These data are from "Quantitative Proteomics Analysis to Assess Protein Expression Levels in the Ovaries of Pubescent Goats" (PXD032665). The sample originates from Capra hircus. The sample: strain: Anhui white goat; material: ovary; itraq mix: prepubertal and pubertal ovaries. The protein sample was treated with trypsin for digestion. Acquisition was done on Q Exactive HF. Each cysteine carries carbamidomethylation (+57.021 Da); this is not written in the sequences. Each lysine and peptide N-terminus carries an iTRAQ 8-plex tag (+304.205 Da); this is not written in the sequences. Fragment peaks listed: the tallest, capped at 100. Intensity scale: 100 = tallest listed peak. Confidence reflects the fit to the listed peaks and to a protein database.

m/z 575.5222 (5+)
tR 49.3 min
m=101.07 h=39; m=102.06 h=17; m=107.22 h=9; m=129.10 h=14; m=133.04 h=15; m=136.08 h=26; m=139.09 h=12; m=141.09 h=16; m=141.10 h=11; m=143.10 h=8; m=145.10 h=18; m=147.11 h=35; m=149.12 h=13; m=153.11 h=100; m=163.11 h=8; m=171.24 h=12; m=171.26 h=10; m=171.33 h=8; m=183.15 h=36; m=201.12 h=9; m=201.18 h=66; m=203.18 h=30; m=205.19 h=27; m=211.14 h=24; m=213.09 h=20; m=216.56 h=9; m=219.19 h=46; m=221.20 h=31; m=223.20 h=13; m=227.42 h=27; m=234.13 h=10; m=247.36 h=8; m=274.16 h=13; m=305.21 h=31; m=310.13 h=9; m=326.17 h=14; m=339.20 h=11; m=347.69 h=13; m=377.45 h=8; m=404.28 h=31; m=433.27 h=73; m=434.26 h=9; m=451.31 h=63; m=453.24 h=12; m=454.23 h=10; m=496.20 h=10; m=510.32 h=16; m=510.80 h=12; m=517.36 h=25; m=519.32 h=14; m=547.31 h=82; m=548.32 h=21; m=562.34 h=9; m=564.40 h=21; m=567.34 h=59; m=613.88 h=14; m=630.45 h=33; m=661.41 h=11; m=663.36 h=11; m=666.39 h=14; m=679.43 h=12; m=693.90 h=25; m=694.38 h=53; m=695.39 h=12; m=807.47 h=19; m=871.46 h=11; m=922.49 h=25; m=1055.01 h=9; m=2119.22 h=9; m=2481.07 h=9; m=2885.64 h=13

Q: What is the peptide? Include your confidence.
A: QNFIDPLQNLCDKDLK
Confidence: confident, 99%

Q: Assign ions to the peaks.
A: 101.07 -> imm(Q); 133.04 -> imm(C(cam)); 305.21 -> cleaved tag; 326.17 -> int(IDP); 339.20 -> int(PLQ); 433.27 -> b1; 451.31 -> y1; 453.24 -> int(PLQN); 454.23 -> int(DPLQ); 519.32 -> a2; 547.31 -> b2; 564.40 -> y2; 613.88 -> y5^2; 661.41 -> y3-H2O; 663.36 -> int(DKD); 666.39 -> a3; 679.43 -> y3; 693.90 -> y6^2; 694.38 -> b3; 807.47 -> b4; 922.49 -> b5